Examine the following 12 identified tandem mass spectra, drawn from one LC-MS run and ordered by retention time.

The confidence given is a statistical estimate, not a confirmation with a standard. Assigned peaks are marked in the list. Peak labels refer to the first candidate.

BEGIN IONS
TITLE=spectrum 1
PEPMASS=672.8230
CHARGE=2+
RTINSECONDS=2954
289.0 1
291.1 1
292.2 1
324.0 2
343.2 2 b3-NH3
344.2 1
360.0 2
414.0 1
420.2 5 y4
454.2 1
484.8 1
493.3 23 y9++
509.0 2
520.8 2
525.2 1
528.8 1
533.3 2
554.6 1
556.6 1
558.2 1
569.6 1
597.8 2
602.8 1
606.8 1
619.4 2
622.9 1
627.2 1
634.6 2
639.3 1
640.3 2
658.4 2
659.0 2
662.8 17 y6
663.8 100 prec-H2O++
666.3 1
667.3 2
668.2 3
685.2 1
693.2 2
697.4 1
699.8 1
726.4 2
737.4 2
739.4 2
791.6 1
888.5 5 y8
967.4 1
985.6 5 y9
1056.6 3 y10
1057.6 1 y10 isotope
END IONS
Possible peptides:
1. QC(+57.02)APPEEIESGK (firm, 99%)
Order not fixed by the main ion series: Q1-C2, P5-E6, E7-I8, E9-K12

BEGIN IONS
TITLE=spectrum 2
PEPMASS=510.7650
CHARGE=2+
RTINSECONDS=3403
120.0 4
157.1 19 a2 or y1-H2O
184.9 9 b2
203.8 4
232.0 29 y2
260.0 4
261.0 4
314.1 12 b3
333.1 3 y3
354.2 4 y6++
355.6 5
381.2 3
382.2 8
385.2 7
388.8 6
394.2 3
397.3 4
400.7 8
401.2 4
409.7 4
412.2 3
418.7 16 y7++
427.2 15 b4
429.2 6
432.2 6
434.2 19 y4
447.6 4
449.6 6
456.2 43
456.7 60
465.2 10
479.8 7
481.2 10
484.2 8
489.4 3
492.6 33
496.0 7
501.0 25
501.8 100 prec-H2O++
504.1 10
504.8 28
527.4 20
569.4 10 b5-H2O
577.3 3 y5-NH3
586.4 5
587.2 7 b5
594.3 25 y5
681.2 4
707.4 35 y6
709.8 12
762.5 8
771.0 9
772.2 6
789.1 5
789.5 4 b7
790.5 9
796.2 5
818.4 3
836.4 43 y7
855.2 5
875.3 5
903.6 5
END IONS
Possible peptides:
1. AIEIC(+57.02)TTGR (firm, 99%)
Order not fixed by the main ion series: A1-I2, G8-R9

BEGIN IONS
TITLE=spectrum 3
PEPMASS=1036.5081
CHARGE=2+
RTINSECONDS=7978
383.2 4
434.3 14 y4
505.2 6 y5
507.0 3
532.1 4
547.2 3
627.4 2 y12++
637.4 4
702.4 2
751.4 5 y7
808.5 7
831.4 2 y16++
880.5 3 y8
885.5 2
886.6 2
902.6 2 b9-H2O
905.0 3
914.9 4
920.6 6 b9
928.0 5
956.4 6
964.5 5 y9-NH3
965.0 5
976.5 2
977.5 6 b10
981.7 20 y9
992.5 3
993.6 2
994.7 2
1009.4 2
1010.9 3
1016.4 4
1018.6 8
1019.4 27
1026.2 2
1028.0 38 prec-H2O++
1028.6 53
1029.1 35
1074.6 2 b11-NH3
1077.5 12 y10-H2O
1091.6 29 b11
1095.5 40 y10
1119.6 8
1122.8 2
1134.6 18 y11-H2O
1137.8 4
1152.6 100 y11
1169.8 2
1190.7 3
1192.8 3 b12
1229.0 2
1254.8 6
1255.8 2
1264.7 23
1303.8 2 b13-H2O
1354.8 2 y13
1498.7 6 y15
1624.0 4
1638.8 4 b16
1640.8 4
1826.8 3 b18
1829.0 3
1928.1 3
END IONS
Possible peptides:
1. ALIIYGSTTGNTEDMAGMVK (firm, 99%)
Order not fixed by the main ion series: A1-I4, G6-S7, D14-M15, G17-M18, V19-K20

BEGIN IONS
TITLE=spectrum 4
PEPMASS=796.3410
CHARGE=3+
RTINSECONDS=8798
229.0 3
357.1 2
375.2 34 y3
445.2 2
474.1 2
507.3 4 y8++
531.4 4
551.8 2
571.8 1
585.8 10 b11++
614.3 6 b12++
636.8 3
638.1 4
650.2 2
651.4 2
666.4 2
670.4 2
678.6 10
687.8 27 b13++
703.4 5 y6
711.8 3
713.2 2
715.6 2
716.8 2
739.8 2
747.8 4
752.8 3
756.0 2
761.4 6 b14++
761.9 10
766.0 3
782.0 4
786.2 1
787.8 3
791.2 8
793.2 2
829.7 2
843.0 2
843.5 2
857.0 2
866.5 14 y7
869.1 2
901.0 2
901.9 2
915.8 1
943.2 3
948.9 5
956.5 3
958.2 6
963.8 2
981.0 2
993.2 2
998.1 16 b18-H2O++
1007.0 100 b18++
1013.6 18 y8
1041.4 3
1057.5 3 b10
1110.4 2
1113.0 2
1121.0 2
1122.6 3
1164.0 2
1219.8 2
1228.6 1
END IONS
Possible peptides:
1. VAGC(+57.02)GVC(+57.02)HTDLGFFYDNVPMK (firm, 99%)
Order not fixed by the main ion series: V1-D10, D16-V18, P19-K21

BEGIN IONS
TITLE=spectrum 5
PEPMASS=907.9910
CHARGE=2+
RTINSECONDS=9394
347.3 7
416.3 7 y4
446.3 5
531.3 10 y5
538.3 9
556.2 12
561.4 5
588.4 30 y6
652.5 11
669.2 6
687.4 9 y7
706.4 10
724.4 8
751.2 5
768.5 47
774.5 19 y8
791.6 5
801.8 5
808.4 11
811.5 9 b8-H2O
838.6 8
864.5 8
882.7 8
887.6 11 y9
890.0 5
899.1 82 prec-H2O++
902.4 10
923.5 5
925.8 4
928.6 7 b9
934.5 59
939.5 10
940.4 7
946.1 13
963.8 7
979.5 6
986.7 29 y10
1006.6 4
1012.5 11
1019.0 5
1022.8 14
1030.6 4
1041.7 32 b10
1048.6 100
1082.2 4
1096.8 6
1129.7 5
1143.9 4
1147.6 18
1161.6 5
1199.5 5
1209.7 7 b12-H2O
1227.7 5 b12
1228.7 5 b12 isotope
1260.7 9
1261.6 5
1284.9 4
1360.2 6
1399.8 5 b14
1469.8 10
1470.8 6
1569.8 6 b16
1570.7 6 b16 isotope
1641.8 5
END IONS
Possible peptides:
1. IELSETGVVLSVGDGIAR (good, 90%)
Order not fixed by the main ion series: I1-V8, G15-I16, A17-R18

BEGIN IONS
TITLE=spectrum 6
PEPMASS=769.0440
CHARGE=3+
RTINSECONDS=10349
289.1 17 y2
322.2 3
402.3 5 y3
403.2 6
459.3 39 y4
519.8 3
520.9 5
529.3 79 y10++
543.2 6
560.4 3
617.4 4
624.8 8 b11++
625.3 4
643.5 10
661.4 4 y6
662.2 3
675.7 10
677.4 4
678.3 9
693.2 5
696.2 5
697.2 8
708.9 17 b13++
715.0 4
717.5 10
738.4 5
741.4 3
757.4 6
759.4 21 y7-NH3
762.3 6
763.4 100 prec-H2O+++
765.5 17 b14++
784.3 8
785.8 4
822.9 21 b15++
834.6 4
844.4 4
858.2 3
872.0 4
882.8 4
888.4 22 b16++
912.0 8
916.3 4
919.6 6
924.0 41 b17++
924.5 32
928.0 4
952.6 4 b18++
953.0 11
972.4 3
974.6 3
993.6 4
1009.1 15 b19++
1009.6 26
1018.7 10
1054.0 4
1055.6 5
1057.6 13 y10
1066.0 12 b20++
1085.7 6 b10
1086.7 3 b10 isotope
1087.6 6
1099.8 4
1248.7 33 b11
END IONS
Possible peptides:
1. ILGLVC(+57.02)ENDAYPALDMAGLNR (good, 90%)
Order not fixed by the main ion series: I1-A10, P12-A13

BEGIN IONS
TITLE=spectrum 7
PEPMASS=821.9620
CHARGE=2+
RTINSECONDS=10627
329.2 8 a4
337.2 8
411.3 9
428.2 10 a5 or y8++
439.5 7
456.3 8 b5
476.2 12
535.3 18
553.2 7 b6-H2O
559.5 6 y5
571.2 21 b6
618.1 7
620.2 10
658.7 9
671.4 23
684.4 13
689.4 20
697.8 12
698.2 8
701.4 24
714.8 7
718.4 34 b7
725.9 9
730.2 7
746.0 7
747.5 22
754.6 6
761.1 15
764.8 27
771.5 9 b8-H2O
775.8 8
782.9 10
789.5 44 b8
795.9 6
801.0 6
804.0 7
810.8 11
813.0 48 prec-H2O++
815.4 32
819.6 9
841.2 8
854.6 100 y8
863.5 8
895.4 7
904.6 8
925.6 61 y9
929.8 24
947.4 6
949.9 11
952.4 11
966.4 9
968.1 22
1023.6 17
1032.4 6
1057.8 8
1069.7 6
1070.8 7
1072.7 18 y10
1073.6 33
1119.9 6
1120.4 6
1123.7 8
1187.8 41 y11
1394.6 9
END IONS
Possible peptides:
1. LEGGVDFAPVVEAIVK (good, 90%)
Order not fixed by the main ion series: L1-V5, P9-V11, E12-K16

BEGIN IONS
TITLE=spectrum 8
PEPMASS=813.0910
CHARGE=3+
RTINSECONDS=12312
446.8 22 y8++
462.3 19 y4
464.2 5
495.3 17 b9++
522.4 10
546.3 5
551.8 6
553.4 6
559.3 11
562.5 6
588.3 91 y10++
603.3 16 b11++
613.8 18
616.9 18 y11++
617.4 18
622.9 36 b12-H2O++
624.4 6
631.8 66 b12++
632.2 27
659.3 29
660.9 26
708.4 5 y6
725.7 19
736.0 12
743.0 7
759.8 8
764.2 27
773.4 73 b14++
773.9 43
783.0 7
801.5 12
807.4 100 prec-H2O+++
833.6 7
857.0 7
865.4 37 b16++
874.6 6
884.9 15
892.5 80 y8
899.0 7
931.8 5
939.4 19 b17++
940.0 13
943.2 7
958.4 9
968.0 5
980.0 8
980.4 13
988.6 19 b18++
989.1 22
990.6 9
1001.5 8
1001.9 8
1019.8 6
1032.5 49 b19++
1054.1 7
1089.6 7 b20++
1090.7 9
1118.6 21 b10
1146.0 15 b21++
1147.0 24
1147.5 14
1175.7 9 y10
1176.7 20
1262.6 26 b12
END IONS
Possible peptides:
1. HATPLLDQLESGPWPSFVSDLK (firm, 99%)
Order not fixed by the main ion series: H1-L9, P13-W14, P15-S16

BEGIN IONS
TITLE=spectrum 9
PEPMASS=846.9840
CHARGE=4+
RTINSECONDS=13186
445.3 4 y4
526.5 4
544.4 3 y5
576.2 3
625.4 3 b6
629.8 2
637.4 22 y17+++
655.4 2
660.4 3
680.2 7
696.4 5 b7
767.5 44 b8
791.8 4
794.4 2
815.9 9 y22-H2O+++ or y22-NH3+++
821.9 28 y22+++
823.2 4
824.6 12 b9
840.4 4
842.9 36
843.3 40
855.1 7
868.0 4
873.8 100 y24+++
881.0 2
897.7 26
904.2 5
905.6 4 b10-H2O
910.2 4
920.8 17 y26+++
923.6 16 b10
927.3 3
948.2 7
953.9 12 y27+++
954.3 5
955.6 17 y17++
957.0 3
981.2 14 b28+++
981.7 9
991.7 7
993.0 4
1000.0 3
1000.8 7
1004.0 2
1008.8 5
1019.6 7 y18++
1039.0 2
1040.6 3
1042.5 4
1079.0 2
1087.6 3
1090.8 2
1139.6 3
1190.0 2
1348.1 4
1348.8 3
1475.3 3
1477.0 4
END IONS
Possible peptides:
1. ADILIVAAGVPDLVKPEWIKPGAC(+57.02)VIDVGVNR (good, 90%)
Order not fixed by the main ion series: A1-I5, P11-V14, P16-D27, G29-R32

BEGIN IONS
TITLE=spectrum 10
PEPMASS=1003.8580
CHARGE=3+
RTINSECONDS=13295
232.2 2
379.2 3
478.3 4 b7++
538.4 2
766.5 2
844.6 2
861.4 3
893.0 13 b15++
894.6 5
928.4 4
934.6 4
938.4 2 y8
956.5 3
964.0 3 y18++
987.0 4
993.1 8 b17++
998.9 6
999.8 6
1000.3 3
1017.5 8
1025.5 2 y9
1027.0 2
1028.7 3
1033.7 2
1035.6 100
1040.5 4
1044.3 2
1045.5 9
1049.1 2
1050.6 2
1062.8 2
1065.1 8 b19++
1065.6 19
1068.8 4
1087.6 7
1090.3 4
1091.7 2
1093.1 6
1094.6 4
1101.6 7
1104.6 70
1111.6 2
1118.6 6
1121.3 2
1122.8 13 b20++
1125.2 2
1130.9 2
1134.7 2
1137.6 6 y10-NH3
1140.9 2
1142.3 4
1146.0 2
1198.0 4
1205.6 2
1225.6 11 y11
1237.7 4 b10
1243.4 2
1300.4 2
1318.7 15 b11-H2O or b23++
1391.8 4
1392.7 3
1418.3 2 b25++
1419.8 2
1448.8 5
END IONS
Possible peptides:
1. WLYHEIIKPGVLVHVAESGDEVYTVR (firm, 99%)
Order not fixed by the main ion series: W1-I7, P9-G10, V11-V15, A16-E17, E21-V25

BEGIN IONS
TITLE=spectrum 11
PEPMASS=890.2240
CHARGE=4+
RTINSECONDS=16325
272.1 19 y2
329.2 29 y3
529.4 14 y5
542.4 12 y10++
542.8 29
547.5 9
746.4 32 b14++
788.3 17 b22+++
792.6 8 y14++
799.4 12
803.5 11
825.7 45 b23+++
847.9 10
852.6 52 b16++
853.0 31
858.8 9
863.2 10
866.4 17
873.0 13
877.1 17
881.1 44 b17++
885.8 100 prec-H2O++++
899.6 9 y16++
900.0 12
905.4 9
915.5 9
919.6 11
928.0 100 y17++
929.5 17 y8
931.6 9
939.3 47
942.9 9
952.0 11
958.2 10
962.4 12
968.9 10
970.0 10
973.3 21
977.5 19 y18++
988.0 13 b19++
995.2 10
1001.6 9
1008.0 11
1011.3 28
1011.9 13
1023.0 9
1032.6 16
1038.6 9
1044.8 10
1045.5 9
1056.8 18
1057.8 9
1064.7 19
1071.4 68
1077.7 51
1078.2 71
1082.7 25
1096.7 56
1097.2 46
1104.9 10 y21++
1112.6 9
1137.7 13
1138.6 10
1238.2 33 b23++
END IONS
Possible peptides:
1. IKHQEIVIPGYAAAIVGDVEEELPGWTITVGPR (good, 90%)
Order not fixed by the main ion series: I1-A12, D18-V19, P24-G25, W26-I28, T29-V30, P32-R33

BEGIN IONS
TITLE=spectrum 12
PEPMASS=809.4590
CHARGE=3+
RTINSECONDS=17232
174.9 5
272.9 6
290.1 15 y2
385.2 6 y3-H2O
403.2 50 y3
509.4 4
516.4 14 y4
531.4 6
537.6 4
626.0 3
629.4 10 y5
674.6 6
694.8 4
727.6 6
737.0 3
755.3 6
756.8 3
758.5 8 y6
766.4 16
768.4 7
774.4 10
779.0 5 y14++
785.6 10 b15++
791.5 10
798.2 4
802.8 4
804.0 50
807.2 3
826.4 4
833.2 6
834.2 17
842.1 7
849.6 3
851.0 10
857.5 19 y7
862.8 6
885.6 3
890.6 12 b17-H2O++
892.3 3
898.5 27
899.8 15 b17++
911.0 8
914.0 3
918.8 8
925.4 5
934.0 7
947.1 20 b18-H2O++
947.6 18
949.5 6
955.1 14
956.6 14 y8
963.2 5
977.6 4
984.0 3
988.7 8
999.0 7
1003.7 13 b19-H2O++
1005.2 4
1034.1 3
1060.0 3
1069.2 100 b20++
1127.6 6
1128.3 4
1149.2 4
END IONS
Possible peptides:
1. LDEALKEAGMALDIVVEILLDR (good, 90%)
Order not fixed by the main ion series: L1-A8, G9-I14, D21-R22

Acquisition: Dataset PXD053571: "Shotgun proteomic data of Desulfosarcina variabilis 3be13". The biological material was derived from Desulfosarcina variabilis str. Montpellier. Experimental condition: strain: 3be13; material: cell pellet. The digestion used trypsin. Spectra were acquired on Bruker Daltonics amaZon series. Expect fragment mass errors of up to 0.5 m/z.